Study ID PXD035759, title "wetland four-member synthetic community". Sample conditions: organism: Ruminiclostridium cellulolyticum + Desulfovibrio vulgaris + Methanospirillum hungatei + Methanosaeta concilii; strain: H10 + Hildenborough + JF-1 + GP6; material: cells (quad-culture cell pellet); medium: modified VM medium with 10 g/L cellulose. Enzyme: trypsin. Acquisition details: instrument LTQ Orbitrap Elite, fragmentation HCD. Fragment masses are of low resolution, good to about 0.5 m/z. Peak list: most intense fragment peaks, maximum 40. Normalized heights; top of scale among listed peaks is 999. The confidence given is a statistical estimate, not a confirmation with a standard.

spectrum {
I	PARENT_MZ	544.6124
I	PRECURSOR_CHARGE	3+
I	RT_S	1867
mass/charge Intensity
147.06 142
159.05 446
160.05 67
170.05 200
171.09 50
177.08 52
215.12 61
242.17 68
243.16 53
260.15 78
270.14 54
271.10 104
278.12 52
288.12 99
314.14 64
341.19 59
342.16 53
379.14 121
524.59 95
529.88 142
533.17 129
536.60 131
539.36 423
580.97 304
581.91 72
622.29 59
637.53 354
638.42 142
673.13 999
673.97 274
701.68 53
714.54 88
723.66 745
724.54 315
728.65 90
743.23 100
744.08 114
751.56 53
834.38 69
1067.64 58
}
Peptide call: WTALAVRPDQDTMK 0.99
Calculated monoisotopic mass: 1630.8137 Da; Intensity explained: 59%; Bonds covered: 9 of 13; Taxon: Ruminiclostridium cellulolyticum; Observed mass: 1630.815 Da; Order taken from the database: A5-R7, P8-D9, Q10-D11
Fragment matches:
147.06  y1
278.12  y2
379.14  y3
622.29  y5
834.38  y7
580.97  y10^2
637.53  y11^2
673.13  y12^2
723.66  y13^2
288.12  b2
743.23  b13^2
714.54  y13-H2O^2
270.14  b2-H2O
271.10  b2-NH3
341.19  b3-H2O
536.60  y9-H2O^2 or y9-NH3^2
159.05  W immonium